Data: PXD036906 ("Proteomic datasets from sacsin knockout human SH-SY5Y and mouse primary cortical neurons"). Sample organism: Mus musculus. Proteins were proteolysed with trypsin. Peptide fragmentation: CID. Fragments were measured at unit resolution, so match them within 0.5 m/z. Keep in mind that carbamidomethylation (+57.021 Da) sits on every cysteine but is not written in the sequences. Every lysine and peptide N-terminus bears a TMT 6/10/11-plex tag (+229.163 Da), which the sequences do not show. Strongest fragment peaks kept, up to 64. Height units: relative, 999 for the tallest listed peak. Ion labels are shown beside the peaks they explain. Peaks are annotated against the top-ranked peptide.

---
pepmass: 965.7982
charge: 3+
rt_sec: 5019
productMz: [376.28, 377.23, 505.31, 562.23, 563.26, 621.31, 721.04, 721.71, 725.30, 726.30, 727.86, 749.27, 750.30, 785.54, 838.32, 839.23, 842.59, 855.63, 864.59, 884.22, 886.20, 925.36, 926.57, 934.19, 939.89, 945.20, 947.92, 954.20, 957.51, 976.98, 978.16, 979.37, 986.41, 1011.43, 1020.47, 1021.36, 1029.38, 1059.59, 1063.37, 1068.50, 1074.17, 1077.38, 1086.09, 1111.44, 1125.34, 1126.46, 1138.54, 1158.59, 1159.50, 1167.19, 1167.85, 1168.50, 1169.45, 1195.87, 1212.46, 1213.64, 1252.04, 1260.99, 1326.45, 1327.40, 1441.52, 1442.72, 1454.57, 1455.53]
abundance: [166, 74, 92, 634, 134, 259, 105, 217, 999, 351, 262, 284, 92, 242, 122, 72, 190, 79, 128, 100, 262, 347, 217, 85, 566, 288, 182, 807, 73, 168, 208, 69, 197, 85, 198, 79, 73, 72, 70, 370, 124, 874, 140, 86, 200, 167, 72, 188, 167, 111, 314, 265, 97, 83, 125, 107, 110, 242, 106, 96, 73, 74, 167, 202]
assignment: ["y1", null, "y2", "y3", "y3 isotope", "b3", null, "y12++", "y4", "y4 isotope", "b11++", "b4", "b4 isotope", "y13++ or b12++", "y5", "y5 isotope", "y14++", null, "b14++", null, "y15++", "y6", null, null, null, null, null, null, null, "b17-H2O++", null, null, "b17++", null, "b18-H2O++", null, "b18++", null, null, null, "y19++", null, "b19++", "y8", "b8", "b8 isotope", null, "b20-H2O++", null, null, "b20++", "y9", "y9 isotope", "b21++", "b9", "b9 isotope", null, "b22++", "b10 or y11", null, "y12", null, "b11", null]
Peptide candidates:
1) FMIQGGDFSNQN[Deamidated]GTGGESIYGEK	medium
2) FMIQGGDFSN[Deamidated]QNGTGGESIYGEK	very low
Too few site-determining ions to place the modification firmly.
Observed mass: 2894.373 Da